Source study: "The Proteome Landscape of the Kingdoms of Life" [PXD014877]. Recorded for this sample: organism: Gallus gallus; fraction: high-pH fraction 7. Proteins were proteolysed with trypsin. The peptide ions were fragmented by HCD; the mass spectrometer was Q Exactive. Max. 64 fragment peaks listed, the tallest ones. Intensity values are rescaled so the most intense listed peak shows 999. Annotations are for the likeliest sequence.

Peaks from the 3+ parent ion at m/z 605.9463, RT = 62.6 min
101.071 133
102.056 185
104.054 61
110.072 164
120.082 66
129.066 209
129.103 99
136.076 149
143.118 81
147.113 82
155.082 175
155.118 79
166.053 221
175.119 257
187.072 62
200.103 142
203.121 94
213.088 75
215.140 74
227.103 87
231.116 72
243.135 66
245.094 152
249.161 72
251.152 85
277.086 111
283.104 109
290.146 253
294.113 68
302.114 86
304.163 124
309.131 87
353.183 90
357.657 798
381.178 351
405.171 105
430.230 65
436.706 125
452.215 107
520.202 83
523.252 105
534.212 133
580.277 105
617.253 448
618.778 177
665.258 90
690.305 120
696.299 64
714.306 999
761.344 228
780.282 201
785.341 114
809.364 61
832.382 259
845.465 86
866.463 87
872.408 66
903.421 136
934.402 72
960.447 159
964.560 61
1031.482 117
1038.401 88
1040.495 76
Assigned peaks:
- 101.071: a2
- 102.056: imm. E
- 129.066: b2
- 155.082: int(PG)
- 175.119: y1
- 187.072: int(GE)
- 200.103: b3
- 213.088: int(PD)
- 227.103: int(PE)
- 290.146: y2
- 309.131: y5++
- 357.657: y6++
- 381.178: int(PGPE)
- 405.171: y3
- 452.215: int(PPGEA)
- 520.202: y4
- 523.252: int(PPGEAA)
- 580.277: b7
- 617.253: y5
- 618.778: y12++
- 696.299: y6-H2O
- 714.306: y6
- 785.341: y7
- 960.447: b11
- 1031.482: b12
Putative peptide: GAAPGPEPPGEAAPPDDDR, fairly confident, 90%
PTMs: none; Chemical formula: C76H114N22O30; Monoisotopic mass: 1814.8071 Da; Mass error: +5.5 ppm; Explained intensity: 56%; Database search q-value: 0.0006; Source protein: hypoxia-inducible factor-proline dioxygenase (EGLN1, A0A8V0XX07); Protein's organism: Gallus gallus; Precursor neutral mass: 1814.817 Da